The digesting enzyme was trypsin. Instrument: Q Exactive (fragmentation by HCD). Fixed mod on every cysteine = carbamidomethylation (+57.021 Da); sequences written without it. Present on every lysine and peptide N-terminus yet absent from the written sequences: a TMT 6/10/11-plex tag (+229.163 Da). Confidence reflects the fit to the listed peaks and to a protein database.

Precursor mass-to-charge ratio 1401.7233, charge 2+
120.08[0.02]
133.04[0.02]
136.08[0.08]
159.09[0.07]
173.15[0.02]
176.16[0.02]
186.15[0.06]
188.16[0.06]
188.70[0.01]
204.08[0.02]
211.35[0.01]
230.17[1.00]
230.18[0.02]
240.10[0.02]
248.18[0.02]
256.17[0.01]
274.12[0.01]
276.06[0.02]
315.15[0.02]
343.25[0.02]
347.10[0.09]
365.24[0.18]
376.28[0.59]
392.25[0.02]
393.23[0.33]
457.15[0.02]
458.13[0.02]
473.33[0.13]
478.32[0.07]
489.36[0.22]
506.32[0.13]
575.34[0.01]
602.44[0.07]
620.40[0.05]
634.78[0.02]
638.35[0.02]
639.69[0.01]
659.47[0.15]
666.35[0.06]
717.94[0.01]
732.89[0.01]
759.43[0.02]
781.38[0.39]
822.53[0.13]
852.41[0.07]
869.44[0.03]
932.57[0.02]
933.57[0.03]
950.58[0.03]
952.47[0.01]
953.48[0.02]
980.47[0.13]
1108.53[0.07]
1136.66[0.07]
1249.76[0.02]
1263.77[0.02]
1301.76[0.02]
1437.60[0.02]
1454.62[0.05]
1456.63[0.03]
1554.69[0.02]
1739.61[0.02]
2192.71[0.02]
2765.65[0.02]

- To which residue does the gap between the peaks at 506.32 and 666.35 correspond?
  Spacing 160.03 -> cysteine (C) with carbamidomethylation, residue mass 160.03.

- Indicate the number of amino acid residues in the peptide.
  Its length is 19 residues.

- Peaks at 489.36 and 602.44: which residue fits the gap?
  Taking the difference yields 113.08, in agreement with leucine or isoleucine (L/I), residue mass 113.08.

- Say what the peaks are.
  whole tag (230.17); y1 (376.28); b4 (781.38); b1 (393.23); y2 (489.36); a1 (365.24); y4 (659.47); y5 (822.53); b6 (980.47); b2 (506.32); int CDA (347.10); immonium Y (136.08); immonium W (159.09); y7 (1136.66); b5 (852.41); y3 (602.44); b7 (1108.53); a2 (478.32); b3 (666.35); b10 (1454.62); y6 (950.58); a3 (638.35); b10-NH3 (1437.60); immonium C(cam) (133.04); y8 (1249.76); int CD (276.06); y11-NH3(2+) (759.43); int WQ (315.15); int LC (274.12); a6 (952.47)

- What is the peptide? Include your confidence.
  YLCDAQQCADVIWQYGLLK - 99%

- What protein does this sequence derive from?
  Glutathione S-transferase LANCL1 (Lancl1, O89112), residues 298 to 316.

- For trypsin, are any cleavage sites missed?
  None were missed.

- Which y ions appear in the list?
  y1, y2, y3, y4, y5, y6, y7 and y8.